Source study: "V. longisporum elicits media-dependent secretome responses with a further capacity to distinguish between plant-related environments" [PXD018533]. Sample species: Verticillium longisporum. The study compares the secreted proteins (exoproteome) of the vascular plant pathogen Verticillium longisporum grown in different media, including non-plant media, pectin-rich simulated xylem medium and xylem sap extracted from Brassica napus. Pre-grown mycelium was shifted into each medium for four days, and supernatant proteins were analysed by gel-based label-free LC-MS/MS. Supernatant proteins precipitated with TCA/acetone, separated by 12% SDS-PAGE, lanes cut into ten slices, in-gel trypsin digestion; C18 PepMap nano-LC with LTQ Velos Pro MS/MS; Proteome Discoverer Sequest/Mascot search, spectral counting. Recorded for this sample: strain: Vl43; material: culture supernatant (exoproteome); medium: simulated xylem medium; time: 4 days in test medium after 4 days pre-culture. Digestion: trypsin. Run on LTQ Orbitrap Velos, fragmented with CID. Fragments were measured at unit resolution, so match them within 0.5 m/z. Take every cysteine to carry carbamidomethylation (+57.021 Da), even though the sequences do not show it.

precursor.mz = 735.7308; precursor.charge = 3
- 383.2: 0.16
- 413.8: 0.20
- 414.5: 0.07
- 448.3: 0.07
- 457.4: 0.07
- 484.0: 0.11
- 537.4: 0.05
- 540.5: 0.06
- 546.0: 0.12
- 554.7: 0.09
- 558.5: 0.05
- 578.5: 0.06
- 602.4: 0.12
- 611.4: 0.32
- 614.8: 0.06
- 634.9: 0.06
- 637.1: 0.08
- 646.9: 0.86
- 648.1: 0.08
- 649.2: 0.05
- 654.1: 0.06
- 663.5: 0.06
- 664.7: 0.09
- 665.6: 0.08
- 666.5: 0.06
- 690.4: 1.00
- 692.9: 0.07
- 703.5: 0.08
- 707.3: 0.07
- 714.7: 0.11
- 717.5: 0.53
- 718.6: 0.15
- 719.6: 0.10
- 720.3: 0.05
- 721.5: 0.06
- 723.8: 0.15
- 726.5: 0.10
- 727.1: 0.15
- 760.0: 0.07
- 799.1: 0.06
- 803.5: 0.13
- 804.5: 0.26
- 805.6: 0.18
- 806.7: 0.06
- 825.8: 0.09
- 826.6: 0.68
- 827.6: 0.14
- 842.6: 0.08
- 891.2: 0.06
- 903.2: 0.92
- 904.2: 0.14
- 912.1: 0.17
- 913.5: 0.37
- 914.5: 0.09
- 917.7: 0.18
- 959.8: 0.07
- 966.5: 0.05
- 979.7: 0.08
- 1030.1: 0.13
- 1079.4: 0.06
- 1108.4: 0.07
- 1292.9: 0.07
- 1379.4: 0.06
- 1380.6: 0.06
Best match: TPALPVNGGATELASPPQ[+0.9840]GSVLK
Certainty: 80%
Not ruled out: something else (20%)
Ion assignments: b15++ at 690.4, y19-H2O++ at 903.2, b14++ at 646.9, y8 at 826.6, y9 at 913.5, b13++ at 611.4, y8++ at 413.8, y19++ at 912.1, b4 at 383.2, y8 13C at 827.6, b22++ at 1030.1, b13-H2O++ at 602.4, b12-H2O++ at 546.0, b12++ at 554.7, y9 13C at 914.5, y13++ at 664.7, b11 at 979.7, y9++ at 457.4, b12 at 1108.4, b14 at 1292.9, y10-H2O at 966.5